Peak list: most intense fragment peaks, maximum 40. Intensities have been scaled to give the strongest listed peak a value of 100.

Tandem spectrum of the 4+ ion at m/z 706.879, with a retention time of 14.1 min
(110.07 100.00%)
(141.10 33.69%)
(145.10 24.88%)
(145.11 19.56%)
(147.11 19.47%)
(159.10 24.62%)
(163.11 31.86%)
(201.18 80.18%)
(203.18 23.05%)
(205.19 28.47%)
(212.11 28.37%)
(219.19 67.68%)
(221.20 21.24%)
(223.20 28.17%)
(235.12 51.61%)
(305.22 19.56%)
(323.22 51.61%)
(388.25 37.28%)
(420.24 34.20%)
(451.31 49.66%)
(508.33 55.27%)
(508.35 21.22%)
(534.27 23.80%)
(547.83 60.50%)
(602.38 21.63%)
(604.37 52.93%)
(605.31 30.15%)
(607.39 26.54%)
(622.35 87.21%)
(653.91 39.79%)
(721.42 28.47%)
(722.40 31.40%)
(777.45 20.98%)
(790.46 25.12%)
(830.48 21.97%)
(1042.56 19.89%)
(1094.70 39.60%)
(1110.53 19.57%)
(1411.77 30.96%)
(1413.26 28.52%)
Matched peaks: 622.35 [y5+] | 721.42 [y6+ +V] | 1110.53 [y9+ +NC(cam)D] | 547.83 [b4++] | 604.37 [b5++ +I] | 653.91 [b6++ +V] | 605.31 [y5-NH3+] | 110.07 [imm. H] | 305.22 [intact tag]
Assignment: (itraq8)-K(itraq8)LEDIVPSSHNC(cam)DVPHVNR
Certainty: 90%
Formula: C107[13C]14H198N36[15N]2O37S | Intensity explained: 30% | Backbone bonds with an ion: 6 of 18 | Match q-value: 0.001 | Neutral mass: 2823.487 Da

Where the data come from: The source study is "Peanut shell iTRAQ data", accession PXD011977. The material is from Arachis hypogaea. Experimental condition: run type: fraction series; material: shell; extract: high-pH reversed-phase peptide fraction; itraq channels: mixed treatment conditions. The proteins were cleaved with trypsin. Note that the instrument was TripleTOF 5600.